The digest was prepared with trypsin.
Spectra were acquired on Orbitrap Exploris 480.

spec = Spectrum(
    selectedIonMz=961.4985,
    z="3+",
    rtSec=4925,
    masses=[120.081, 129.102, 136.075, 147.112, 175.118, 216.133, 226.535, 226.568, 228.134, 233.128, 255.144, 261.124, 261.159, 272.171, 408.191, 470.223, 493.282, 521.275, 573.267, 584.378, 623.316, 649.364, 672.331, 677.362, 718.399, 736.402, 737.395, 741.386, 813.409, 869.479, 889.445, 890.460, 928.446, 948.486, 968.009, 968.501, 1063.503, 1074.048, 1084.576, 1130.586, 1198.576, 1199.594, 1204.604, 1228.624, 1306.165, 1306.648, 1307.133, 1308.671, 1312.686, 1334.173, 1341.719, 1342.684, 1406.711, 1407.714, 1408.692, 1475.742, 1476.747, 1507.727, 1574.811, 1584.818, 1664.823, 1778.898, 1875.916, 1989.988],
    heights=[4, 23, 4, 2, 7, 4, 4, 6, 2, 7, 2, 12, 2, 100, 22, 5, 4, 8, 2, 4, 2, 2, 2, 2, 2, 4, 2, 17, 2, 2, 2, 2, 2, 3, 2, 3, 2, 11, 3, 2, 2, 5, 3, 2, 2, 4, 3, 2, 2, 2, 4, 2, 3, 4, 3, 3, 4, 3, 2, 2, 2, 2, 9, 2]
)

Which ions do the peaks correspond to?
175.118 y1, 272.171 y2, 741.386 y7, 869.479 y8, 1084.576 y10, 1199.594 y11, 1312.686 y12, 1475.742 y13, 1574.811 y14, 1778.898 y16, 968.009 y18 2+, 1074.048 y20 2+, 1130.586 y21 2+, 1334.173 y24 2+, 216.133 b2, 623.316 b5, 736.402 b6, 948.486 b8, 1308.671 b12, 1407.714 b13, 1306.165 b24 2+, 255.144 y2-NH3, 718.399 b6-H2O, 233.128 internal PY-CO, 261.124 internal PY, 261.159 internal FL, 408.191 internal PYF, 470.223 internal PGLSD, 521.275 internal PYFL, 573.267 internal PDGVGF, 120.081 F immonium, 136.075 Y immonium, 1476.747 y13 iso1

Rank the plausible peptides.
SKPYFLPDGVGFVYLN(deam)NTKPGLSDPR
Confidence in the match: 95%
Close rivals: none

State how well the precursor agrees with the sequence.
With a calculated m/z of 961.4956, the error comes to +3.0 ppm.

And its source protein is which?
ABC-type dipeptide transport system, periplasmic component (Ferpe_0409, H9UAK6), residues 276 to 301.

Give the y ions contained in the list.
y1, y2, y7, y8, y10, y11, y12, y13, y14, y16, y18, y20, y21 and y24.

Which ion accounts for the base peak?
Peak at m/z 272.171, assigned y2: the last 2 residues (PR), charge 1+.